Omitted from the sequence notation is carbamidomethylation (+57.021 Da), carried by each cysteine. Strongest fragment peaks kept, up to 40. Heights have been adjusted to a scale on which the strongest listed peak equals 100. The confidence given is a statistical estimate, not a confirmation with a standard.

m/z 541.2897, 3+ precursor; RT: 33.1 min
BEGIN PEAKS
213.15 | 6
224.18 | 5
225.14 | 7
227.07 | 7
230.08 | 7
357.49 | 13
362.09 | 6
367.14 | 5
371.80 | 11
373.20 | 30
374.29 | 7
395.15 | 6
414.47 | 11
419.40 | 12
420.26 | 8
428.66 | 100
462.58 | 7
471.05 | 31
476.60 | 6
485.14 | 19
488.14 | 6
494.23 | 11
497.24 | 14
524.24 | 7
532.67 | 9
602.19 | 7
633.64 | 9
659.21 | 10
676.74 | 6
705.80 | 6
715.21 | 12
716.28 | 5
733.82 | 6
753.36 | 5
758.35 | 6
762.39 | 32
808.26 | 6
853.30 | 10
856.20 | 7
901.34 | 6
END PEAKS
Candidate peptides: {"VGLSHVQSVLNDPEK": "confident, 99%"}
Formula: C70H116N20O24
Theoretical neutral mass: 1620.8471 Da
Share of listed intensity explained: 28%
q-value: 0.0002
Taxon: Bacillus subtilis
Measured neutral mass: 1620.847 Da
Assignments: 762.39 y14^2; 373.20 y3; 715.21 y6; 494.23 b5; 633.64 y11^2; 602.19 y5; 374.29 y3 isotope; 676.74 y12^2; 808.26 b8; 901.34 y8; 488.14 y4; 716.28 y6 isotope

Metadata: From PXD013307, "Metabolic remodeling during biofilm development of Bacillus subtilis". The sample under study is from Bacillus subtilis subsp. subtilis NCIB 3610 = ATCC 6051 = DSM 10. Sample details: strain: NCIB 3610; material: pellicle biofilm cells; time: 28 h. The proteins underwent trypsin digestion. The fragmentation method was HCD. Fragment m/z values are accurate only to about 0.5.